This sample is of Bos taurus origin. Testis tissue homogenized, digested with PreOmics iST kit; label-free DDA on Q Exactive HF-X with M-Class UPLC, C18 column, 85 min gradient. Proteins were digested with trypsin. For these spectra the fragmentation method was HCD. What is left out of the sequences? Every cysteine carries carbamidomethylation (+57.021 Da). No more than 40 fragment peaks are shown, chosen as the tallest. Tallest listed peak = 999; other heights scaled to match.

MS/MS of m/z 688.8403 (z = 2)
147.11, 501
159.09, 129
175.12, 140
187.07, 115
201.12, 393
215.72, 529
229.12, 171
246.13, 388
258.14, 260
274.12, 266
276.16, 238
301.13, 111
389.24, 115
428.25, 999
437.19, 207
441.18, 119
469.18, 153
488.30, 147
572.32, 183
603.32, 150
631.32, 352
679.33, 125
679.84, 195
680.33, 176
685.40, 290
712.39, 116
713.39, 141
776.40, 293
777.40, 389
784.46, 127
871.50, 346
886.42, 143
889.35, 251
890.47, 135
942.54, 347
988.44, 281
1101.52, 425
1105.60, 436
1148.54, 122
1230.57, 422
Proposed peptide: DLEEMRDVLEK
Probability: 99%
Next best: n/a
Formula: C57H97N15O22S
Precursor error: +0.5 ppm
Intensity explained: 38%
Bonds covered: 7 of 10
Organism: Bos taurus
Neutral mass: 1375.666 Da
Annotated peaks: 147.11 -> y1 | 201.12 -> a2 | 229.12 -> b2 | 258.14 -> y2-H2O | 276.16 -> y2 | 389.24 -> y3 | 488.30 -> y4 | 631.32 -> y10²⁺ | 679.84 -> parent-H2O²⁺ | 680.33 -> parent-NH3²⁺ | 890.47 -> y7 | 988.44 -> b8 | 1101.52 -> b9 | 1148.54 -> y9 | 1230.57 -> b10